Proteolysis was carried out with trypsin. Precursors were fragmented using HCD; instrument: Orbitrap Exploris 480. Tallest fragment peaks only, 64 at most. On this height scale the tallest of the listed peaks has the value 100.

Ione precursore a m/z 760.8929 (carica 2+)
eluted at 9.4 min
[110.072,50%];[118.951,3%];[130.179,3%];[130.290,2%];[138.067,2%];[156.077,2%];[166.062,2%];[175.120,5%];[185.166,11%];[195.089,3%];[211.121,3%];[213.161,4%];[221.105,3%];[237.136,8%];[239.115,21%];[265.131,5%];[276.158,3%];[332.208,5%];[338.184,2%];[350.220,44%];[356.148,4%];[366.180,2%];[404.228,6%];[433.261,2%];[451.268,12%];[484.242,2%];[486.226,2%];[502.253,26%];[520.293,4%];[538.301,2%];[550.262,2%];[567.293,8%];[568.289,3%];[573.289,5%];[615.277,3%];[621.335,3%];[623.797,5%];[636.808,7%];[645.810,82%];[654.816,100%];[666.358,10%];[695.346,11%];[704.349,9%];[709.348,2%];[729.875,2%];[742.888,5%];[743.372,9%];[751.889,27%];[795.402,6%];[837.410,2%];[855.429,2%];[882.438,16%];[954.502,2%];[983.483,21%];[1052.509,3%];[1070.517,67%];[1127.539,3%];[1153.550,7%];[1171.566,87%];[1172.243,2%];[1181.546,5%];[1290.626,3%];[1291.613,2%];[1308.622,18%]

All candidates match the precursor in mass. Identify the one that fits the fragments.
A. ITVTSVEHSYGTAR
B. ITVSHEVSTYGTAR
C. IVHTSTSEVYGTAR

Pick C, IVHTSTSEVYGTAR. Matched b and y ions stand at 5 for A, 7 for B and 18 for C.

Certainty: 0.99
Assigned peaks:
imm H 110.07
y1 175.12
a2 185.17
int(HT-CO) 211.12
b2 213.16
int(HT-H2O) 221.11
int(VH) 237.14
int(HT) 239.12
b3-H2O 332.21
int(VHT) 338.18
b3 350.22
y4 404.23
b4-H2O 433.26
b4 451.27
b5-H2O 520.29
b5 538.30
y5-NH3 550.26
y5 567.29
b6-H2O 621.34
y12-H2O^2 645.81
y12^2 654.82
y6 666.36
y13-H2O^2 695.35
y13^2 704.35
precursor-H2O^2 751.89
y7 795.40
b8-H2O 837.41
b8 855.43
y8 882.44
b9 954.50
y9 983.48
y10-H2O 1052.51
y10 1070.52
y11-H2O 1153.55
y11 1171.57
y12-H2O 1290.63
y12-NH3 1291.61
y12 1308.62